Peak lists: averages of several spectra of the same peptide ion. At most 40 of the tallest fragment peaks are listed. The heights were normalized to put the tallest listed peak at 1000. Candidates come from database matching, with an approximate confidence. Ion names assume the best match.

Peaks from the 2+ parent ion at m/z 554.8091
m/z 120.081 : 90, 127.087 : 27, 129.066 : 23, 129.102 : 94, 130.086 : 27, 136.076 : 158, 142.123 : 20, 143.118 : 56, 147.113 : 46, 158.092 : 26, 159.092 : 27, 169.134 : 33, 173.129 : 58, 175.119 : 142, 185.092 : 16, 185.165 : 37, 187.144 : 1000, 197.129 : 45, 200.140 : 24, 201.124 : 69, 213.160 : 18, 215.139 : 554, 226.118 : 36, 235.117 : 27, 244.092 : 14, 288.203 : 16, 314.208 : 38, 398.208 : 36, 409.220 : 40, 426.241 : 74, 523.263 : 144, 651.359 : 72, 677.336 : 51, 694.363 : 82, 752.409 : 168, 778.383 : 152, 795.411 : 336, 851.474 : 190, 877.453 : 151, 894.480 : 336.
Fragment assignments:
y1 +R 175.119
y3 +SF 409.220
y4 +N 523.263
y5 +K[Carbamyl] 694.363
y6 +T 795.411
y6^2+ 398.208
y7 +V 894.480
b2 +TL 215.139
b3 +V 314.208
y1-NH3 158.092
y5-NH3 677.336
y6-NH3 778.383
y7-NH3 877.453
b2-H2O 197.129
a2 187.144
int(VT-CO) 173.129
int(LV-CO) 185.165
int(VT) 201.124
int(LV) 213.160
immonium F 120.081
Putative IDs:
1. TLVTK[Carbamyl]NSFR 99%
Molecular formula: C48H81N15O15
Order taken from the database: T1-L2, S7-F8

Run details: Species sampled: Escherichia coli. Ions fragmented via HCD.